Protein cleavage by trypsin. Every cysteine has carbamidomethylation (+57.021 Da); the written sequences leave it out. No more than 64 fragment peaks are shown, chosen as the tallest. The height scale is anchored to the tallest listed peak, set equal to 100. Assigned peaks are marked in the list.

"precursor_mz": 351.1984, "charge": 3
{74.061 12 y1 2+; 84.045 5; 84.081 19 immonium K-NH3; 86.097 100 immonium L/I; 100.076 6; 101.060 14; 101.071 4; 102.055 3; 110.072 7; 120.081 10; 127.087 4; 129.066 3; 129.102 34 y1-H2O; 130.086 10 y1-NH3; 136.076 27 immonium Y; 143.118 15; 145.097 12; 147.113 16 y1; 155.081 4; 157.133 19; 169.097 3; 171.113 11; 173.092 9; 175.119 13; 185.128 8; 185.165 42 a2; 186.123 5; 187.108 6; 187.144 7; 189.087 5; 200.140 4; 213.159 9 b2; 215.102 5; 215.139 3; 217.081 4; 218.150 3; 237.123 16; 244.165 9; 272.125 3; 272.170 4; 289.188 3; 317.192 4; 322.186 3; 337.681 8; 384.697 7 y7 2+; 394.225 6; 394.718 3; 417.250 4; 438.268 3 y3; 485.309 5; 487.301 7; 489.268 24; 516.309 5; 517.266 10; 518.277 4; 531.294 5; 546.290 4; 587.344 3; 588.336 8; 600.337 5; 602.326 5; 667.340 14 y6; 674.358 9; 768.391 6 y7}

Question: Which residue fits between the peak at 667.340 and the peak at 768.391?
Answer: Subtraction gives 101.051, which matches the residue mass of threonine (T) (101.048).

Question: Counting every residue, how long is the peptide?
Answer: A total of 10 residues.

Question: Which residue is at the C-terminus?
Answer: Lysine, K.

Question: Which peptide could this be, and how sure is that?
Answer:
* IVATGGDYKK, 98%

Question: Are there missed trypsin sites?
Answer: Yes: after K9 (1 in all).